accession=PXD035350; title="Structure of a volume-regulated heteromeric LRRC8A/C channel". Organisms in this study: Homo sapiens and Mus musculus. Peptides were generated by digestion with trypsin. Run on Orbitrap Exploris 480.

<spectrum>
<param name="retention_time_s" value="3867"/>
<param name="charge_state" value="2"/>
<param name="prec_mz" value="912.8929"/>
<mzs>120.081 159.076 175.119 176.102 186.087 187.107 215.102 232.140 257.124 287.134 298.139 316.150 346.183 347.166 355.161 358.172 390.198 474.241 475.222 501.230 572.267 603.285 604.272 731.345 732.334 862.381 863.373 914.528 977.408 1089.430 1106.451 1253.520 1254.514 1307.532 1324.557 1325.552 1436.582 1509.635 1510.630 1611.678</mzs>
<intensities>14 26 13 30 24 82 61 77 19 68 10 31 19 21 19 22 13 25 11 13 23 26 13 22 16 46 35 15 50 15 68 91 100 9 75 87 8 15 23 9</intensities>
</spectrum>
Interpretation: DVTGQAFEDMQEQNGR - 0.99
Mods: none; Molecular formula: C73H113N23O30S; Theoretical neutral mass: 1823.7744 Da; Mass error: -1.7 ppm; Backbone bonds with an ion: 13 of 15; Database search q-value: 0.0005; Cleavage: one end was not made by the enzyme; Order taken from the database: D1-V2, G4-Q5
Explained peaks:
- 175.119: y1
- 232.140: y2
- 346.183: y3
- 474.241: y4
- 603.285: y5
- 731.345: y6
- 862.381: y7
- 977.408: y8
- 1106.451: y9
- 1253.520: y10
- 1324.557: y11
- 1509.635: y13
- 215.102: b2
- 316.150: b3
- 501.230: b5
- 572.267: b6
- 1089.430: y9-17
- 1307.532: y11-17
- 298.139: b3-18
- 355.161: b4-18
- 187.107: a2
- 159.076: int TG
- 186.087: int GQ
- 257.124: int GQA
- 287.134: int TGQ
- 358.172: int TGQA
- 120.081: imm. F
- 1254.514: y10 isotope
- 1325.552: y11 isotope
- 1510.630: y13 isotope